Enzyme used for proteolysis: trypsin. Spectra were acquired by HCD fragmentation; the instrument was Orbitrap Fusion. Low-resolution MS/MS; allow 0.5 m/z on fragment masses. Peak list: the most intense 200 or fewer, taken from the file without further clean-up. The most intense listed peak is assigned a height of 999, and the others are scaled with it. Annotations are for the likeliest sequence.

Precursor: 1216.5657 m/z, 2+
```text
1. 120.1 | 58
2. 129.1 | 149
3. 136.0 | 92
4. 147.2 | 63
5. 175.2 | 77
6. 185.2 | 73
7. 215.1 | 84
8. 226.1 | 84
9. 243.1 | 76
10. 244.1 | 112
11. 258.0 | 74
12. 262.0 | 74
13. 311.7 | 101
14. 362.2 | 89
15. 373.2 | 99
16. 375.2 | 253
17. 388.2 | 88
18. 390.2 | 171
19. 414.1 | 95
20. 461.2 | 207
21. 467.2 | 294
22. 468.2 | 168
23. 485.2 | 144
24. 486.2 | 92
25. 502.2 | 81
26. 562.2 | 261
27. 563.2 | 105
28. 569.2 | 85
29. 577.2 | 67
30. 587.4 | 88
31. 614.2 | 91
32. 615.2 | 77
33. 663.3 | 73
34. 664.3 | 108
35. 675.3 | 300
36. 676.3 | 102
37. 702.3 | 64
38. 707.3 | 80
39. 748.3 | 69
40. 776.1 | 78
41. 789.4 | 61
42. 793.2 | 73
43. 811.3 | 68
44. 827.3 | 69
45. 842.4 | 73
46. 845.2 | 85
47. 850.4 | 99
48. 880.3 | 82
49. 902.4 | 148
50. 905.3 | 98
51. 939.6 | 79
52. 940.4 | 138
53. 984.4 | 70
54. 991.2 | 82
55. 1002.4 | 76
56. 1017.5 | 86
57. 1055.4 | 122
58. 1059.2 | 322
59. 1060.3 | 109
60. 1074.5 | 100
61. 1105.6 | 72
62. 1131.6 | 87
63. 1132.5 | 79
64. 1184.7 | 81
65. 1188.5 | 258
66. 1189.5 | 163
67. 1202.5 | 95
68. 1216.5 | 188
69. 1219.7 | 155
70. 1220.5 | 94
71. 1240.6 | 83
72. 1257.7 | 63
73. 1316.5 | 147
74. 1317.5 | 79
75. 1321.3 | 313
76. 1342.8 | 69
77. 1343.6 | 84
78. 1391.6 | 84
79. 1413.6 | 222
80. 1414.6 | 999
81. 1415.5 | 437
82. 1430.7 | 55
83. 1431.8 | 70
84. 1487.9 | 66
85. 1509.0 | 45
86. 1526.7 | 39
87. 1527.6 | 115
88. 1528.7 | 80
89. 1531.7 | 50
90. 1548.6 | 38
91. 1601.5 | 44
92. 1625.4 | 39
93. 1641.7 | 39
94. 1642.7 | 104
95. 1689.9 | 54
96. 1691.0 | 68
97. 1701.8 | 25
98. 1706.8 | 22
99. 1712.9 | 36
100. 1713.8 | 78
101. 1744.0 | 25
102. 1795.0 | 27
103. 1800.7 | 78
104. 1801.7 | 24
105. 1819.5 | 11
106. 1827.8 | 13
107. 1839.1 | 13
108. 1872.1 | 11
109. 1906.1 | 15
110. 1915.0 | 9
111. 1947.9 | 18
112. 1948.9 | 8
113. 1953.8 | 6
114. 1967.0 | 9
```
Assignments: 175.2 is y1, 375.2 is y3, 577.2 is y5, 664.3 is y6, 827.3 is y7, 940.4 is y8, 1055.4 is y9, 1202.5 is y10, 1414.6 is y12, 1527.6 is y13, 1642.7 is y14, 1713.8 is y15, 1800.7 is y16, 1947.9 is y17, 243.1 is b2, 414.1 is b4, 485.2 is b5, 905.3 is b9, 467.2 is b5-H2O, 614.2 is b6-H2O, 702.3 is b7-NH3, 215.1 is a2, 120.1 is Imm-F, 136.0 is Imm-Y, 1415.5 is y12 iso1, 1528.7 is y13 iso1, 1801.7 is y16 iso1, 1948.9 is y17 iso1
Putative IDs:
1. ELGNAFSADIPDFDLYSSN[Deamidated]TVR: firm, 98%
Formula: C107H158N26O39
Monoisotopic mass: 2431.1179 Da
Precursor mass error: -0.5 ppm
Backbone bonds with an ion: 16 of 21
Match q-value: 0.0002
Observed mass: 2431.117 Da
Order taken from the database: E1-L2, G3-N4, P11-D12, S18-N19, T20-V21